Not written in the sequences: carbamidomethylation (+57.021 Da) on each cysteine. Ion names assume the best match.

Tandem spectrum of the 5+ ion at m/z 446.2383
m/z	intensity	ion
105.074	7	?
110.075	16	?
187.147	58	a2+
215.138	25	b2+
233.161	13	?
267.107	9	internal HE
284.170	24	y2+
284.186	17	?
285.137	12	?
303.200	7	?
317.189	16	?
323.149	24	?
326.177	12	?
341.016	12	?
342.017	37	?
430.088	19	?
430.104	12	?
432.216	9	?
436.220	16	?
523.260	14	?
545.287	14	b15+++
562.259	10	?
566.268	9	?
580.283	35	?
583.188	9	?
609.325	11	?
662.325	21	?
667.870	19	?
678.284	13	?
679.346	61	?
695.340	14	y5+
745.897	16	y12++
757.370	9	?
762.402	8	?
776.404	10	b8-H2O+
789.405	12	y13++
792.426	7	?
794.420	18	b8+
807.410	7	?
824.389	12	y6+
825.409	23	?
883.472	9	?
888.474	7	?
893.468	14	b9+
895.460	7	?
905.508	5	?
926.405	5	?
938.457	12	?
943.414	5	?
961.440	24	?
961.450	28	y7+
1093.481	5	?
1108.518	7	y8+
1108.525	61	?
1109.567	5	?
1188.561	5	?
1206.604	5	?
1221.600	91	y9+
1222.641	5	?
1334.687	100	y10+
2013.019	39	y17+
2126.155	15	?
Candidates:
- TLANHISGVILFHETFYHK (0.99)
Modified residues: none
Error: -1.5 ppm
Share of listed intensity explained: 43%
Species: Fasciola hepatica
Order not fixed by the main ion series: T1-L2, A3-I6, F16-Y17, H18-K19

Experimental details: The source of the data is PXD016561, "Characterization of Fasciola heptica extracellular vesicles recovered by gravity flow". Species: Fasciola hepatica. The study characterises the protein cargo of extracellular vesicles released in vitro by adult Fasciola hepatica and isolated by a gravity flow dialysis method, comparing it with vesicles from differential centrifugation, and tests their immunomodulatory effects on murine dendritic cells. The deposited data are a shotgun proteomics identification of the gravity-flow vesicles. Recorded for this sample: material: extracellular vesicles from excretory-secretory products; time: adult stage, 5 h culture; extract: gravity flow dialysis isolation. Proteins were proteolysed with trypsin.